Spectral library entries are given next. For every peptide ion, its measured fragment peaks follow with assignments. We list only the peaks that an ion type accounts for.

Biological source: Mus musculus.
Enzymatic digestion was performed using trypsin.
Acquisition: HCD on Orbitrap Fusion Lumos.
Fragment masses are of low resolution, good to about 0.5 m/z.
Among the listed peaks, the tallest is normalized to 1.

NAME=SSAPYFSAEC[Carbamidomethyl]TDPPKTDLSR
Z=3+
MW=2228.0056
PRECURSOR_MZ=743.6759
mass/charge  norm. int.  label
136.1  0.156  imm. Y
147.1  0.180  a2
157.0  0.258  b2-H2O or y1-H2O
175.1  0.216  y1 or b2
228.1  0.319  b3-H2O
375.2  0.179  y3
457.5  1.000  y8++
591.3  0.127  y5
645.6  0.118  y11++
789.2  0.570  y14++
816.4  0.125  y7
862.7  0.679  y15++
913.4  0.764  y8
How sure: confident

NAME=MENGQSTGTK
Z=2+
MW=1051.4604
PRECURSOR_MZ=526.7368
mass/charge  norm. int.  label
129.0  0.054  y1-H2O
147.1  0.069  y1
233.1  0.463  a2
248.1  0.039  y2
261.0  0.306  b2
305.2  0.081  y3
375.2  0.035  b3
406.2  0.092  y4
475.2  0.025  y5-H2O
493.2  0.205  y5
494.2  0.041  y5 iso1
517.9  0.097  precursor-H2O++
604.2  0.026  y6-NH3
621.2  0.053  y6
678.3  0.241  y7
679.3  0.079  y7 iso1
774.3  0.057  y8-H2O
775.3  0.163  y8-NH3
776.3  0.073  y8-NH3 iso1
792.3  1.000  y8
793.3  0.331  y8 iso1
903.4  0.077  y9-H2O
904.3  0.121  y9-NH3
905.3  0.040  y9-NH3 iso1
921.4  0.346  y9
922.4  0.130  y9 iso1
How sure: confident

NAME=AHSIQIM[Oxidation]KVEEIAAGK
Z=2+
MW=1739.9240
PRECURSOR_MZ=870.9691
mass/charge  norm. int.  label
147.1  0.451  y1
181.1  0.243  a2
204.1  0.391  y2
209.1  1.000  b2
257.2  0.137  y3-H2O
275.1  0.503  y3
278.1  0.316  b3-H2O
296.1  0.523  b3
346.2  0.557  y4
391.2  0.210  b4-H2O
409.2  0.176  b4
537.2  0.400  b5
538.1  0.174  b5 iso1
650.3  0.213  b6
666.9  0.187  y12++
717.3  0.176  y7
767.1  0.502  y14++
797.2  0.216  b7
816.5  0.157  y8
How sure: confident

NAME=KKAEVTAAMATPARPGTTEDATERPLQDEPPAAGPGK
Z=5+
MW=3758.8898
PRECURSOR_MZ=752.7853
mass/charge  norm. int.  label
104.0  0.053  imm. M
129.1  0.094  b2++ or y1-H2O
147.1  0.087  y1
301.2  0.099  y3
347.7  0.116  y8++
358.2  0.124  y4
400.4  0.119  b8++
429.2  0.127  y5
501.4  0.083  b10++
551.7  0.063  b11++
556.2  0.055  b5
597.3  0.087  y7
694.3  0.152  y8
695.4  0.075  y8 iso1
728.4  0.054  b7
799.4  0.179  b8
800.4  0.076  b8 iso1
823.5  0.065  y9
867.6  0.142  y17++
887.0  1.000  y26+++
902.4  0.048  a9
920.5  0.250  y27+++ or y10-H2O
925.2  0.092  y18++
930.5  0.113  b9
931.5  0.055  b9 iso1
938.4  0.206  y10
939.3  0.050  y10 iso1
944.3  0.357  y28+++
983.5  0.055  b10-H2O
How sure: confident

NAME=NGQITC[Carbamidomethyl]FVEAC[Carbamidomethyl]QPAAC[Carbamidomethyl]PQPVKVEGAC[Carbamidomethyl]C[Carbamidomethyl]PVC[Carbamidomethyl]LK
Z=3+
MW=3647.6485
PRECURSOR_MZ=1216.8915
mass/charge  norm. int.  label
129.1  0.079  y1-H2O
147.1  0.115  y1
172.1  0.151  b2
282.0  0.084  b3-H2O
283.1  0.359  b3-NH3
300.1  1.000  b3
413.2  0.274  b4
420.2  0.445  y3
497.1  0.080  b5-NH3
514.3  0.116  b5
616.3  0.401  y5
617.2  0.151  y5 iso1
657.2  0.123  b6-NH3
674.2  0.116  b6
711.1  0.095  y12++
776.4  0.200  y6
777.3  0.095  y6 iso1
804.2  0.128  b7-NH3
809.1  0.212  y14++
821.4  0.130  b7
903.3  0.141  b8-NH3
920.4  0.105  b8
921.4  0.198  y16++
936.4  0.094  y7
1001.6  0.090  y17++
1265.2  0.089  y22++
1301.1  0.283  y23++
1365.4  0.159  y24++
1415.1  0.095  y25++
1568.5  0.116  y27++
1619.0  0.144  y28++
How sure: confident